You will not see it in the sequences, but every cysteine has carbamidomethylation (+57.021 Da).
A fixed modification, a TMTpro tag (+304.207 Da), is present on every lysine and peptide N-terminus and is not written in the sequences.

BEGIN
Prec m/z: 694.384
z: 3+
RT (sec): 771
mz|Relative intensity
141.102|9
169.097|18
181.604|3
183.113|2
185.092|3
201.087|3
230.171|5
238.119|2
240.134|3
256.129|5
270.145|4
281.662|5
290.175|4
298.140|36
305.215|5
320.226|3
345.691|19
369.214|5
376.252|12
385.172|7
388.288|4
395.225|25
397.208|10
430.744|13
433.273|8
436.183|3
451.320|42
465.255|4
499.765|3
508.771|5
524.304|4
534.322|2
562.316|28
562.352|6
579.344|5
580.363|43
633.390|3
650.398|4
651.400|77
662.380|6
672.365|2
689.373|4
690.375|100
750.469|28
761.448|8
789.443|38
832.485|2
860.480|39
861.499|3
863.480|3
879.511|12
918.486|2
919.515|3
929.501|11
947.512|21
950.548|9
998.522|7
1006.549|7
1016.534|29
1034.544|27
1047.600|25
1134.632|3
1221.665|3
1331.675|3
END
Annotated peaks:
- internal PA-CO, 141.102
- internal PA, 169.097
- internal SP, 185.092
- internal AE, 201.087
- internal SPA-H2O, 238.119
- internal SPA, 256.129
- internal PAE, 298.140
- whole tag, 305.215
- b1, 376.252
- internal SPAE, 385.172
- internal PAEV, 397.208
- b2, 433.273
- y1, 451.320
- y7^2, 524.304
- a3, 534.322
- b3, 562.316
- y2-H2O, 562.352
- y2, 580.363
- y3-H2O, 633.390
- y3, 651.400
- a4, 662.380
- b4-H2O, 672.365
- b4, 690.375
- y4, 750.469
- a5, 761.448
- b5, 789.443
- a6, 832.485
- b6, 860.480
- y5-H2O, 861.499
- y5, 879.511
- a7, 919.515
- b7-H2O, 929.501
- b7, 947.512
- y6, 950.548
- a8, 1006.549
- b8-H2O, 1016.534
- b8, 1034.544
- y7, 1047.600
- y8, 1134.632
- y9, 1221.665
- b11, 1331.675
Proposed peptide: AGEQVASSPAEVAEK
Confidence: 0.99
Formula: C77[13C]14H151N19[15N]4O31; Calculated monoisotopic mass: 2080.1297 Da; Explained intensity: 84%; Cleavages seen: 14 of 14; Species: Mus musculus; Precursor neutral mass: 2080.130 Da; Residues whose order the peaks leave open: none

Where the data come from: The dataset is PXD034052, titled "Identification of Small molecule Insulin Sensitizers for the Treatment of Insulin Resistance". The sample derives from Mus musculus. The study develops a luminescence-based high-throughput assay for GLUT4 translocation and identifies a small-molecule insulin sensitizer that acts through Unc119 proteins, independently of PPAR. Proteomics samples were TMTpro 16-plex labelled, pooled and fractionated, so each run holds a mix of conditions. The sample: multiplex: pooled TMTpro-16plex channels of mixed experimental conditions. Proteolytic enzyme: trypsin. The instrument in this experiment was Orbitrap Eclipse; ions were fragmented by HCD.